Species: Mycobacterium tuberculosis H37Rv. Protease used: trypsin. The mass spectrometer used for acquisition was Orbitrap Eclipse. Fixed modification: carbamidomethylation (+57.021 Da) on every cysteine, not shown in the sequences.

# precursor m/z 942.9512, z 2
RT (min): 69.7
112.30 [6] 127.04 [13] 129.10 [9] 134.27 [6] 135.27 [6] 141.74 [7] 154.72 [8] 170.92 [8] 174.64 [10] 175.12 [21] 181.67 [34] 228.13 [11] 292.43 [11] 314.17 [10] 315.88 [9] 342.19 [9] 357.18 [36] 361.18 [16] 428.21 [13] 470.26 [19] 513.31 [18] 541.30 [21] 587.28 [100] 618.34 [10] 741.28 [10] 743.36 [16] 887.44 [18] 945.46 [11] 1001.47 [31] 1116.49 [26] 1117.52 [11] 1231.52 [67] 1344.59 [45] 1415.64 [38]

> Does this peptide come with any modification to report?
No modifications to list.

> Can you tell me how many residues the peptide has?
Number of residues: 19.

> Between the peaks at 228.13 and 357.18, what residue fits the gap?
The interval measures 129.05 and matches glutamate (E), residue mass 129.04.

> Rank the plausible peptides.
#1 AGVEIAIDDNGSGVPEGER - almost certain

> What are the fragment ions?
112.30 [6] [none] 127.04 [13] [none] 129.10 [9] [none] 134.27 [6] [none] 135.27 [6] [none] 141.74 [7] [none] 154.72 [8] [none] 170.92 [8] [none] 174.64 [10] [none] 175.12 [21] [y1] 181.67 [34] [none] 228.13 [11] [b3] 292.43 [11] [none] 314.17 [10] [int EIA] 315.88 [9] [none] 342.19 [9] [none] 357.18 [36] [b4] 361.18 [16] [y3] 428.21 [13] [none] 470.26 [19] [b5] 513.31 [18] [a6] 541.30 [21] [b6] 587.28 [100] [y5] 618.34 [10] [none] 741.28 [10] [none] 743.36 [16] [y7] 887.44 [18] [none] 945.46 [11] [none] 1001.47 [31] [y10] 1116.49 [26] [y11] 1117.52 [11] [none] 1231.52 [67] [y12] 1344.59 [45] [y13] 1415.64 [38] [y14]

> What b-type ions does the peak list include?
b3, b4, b5 and b6.